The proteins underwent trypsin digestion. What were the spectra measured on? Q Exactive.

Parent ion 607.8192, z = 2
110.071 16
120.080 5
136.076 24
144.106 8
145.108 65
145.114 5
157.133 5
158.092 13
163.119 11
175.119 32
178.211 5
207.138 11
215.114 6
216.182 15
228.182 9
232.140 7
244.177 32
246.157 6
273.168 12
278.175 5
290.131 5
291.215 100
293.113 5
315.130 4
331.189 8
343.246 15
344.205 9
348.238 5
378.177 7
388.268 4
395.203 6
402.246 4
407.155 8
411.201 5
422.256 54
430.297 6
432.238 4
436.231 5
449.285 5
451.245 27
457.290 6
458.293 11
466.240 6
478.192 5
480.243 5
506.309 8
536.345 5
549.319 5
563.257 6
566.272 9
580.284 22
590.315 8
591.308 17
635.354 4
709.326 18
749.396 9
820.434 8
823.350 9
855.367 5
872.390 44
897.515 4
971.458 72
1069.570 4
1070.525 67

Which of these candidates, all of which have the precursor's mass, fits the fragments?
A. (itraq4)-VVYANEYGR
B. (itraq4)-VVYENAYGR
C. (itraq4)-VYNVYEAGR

The peptide is (itraq4)-VVYENAYGR (B). Counting the matched b and y ions gives 10 for A, 14 for B and 4 for C.

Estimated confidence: 99%
Ion assignments: [(136.076, "immonium Y"), (145.108, "whole tag"), (158.092, "y1-NH3"), (175.119, "y1"), (215.114, "y2-NH3"), (216.182, "a1"), (232.140, "y2"), (244.177, "b1"), (315.130, "int. ENA"), (343.246, "b2"), (378.177, "y3-NH3"), (395.203, "y3"), (407.155, "int. YEN"), (466.240, "y4"), (478.192, "int. YENA"), (506.309, "b3"), (563.257, "y5-NH3"), (580.284, "y5"), (635.354, "b4"), (709.326, "y6"), (749.396, "b5"), (820.434, "b6"), (855.367, "y7-NH3"), (872.390, "y7"), (971.458, "y8")]